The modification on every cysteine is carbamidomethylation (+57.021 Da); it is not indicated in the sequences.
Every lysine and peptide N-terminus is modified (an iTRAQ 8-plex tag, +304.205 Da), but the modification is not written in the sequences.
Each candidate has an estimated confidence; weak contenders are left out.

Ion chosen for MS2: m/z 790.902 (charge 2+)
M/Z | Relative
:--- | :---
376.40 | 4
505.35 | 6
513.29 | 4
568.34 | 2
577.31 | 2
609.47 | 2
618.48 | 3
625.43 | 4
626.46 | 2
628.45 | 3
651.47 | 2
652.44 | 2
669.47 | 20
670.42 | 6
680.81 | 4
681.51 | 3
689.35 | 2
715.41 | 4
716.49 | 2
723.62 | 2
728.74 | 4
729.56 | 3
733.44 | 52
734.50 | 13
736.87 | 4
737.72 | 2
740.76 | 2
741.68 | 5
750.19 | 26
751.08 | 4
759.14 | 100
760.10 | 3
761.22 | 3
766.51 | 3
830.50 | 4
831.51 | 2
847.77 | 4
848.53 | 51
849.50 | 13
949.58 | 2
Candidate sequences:
  AELDDTPM(+15.99)RGR (0.99)
Calculated mass: 1579.7931 Da | Matched intensity: 38% | Backbone bonds with an ion: 6 of 10 | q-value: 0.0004 | Source protein: Splicing factor proline and glutamine rich (Sfpq, A0ABZ3NND6) | Protein positions: 363-373 | Observed mass: 1579.789 Da | Stretches of unproven order: P7-R11
Identified fragments:
376.40 → b1
505.35 → b2
618.48 → b3
733.44 → y6
734.50 → y6 M+1
848.53 → y7
849.50 → y7 M+1
949.58 → b6

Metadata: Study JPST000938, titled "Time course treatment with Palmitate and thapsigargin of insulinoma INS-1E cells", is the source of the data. The sample under study is from Rattus rattus. The sample: material: INS-1E insulinoma cells; strain: INS-1E. Digest: trypsin. Tandem mass spectra were obtained on LTQ Orbitrap Velos by means of CID fragmentation. Fragment m/z values are accurate only to about 0.5.